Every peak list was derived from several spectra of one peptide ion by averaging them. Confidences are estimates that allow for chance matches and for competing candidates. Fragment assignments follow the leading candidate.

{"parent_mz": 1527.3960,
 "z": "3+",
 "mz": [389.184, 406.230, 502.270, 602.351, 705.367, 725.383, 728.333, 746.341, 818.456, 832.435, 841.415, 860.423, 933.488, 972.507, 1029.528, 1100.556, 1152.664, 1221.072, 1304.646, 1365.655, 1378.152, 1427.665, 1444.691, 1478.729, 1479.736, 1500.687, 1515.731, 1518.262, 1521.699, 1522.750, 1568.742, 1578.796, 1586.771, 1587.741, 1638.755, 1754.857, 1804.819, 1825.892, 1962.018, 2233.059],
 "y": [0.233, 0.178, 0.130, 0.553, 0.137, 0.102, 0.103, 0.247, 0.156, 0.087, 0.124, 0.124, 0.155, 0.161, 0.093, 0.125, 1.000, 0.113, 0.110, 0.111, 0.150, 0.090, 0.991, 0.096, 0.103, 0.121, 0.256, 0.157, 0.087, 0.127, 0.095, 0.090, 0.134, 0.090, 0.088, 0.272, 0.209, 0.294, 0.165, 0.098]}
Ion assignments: 389.184 is b4; 406.230 is y4; 502.270 is b5; 602.351 is y6; 728.333 is b7-18; 746.341 is b7; 832.435 is y8; 841.415 is b8-18; 933.488 is y9; 972.507 is b9; 1029.528 is b10; 1221.072 is y25(2+); 1304.646 is b12; 1378.152 is b26(2+); 1427.665 is y14-17; 1444.691 is y14; 1500.687 is y31(2+); 1515.731 is y15; 1521.699 is precursor-17(3+); 1568.742 is b31(2+); 1586.771 is y16; 1638.755 is y33(2+); 1754.857 is y18; 1804.819 is y36(2+); 1825.892 is y19
Interpretation: SAMVLEDLIGQFLYGSKGDDNKNSGDAPAAAPGNNETTEPVGTTK
Posterior probability: 90%
Modified residues: none
Formula: C194H307N53O73S
Intensity explained: 65%
From protein: Intermembrane phospholipid transport system binding protein MlaD (mlaD, P64604)
Residues: 139-183
Taxon: Escherichia coli

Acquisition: Sample: Escherichia coli. Fragmentation was carried out by HCD.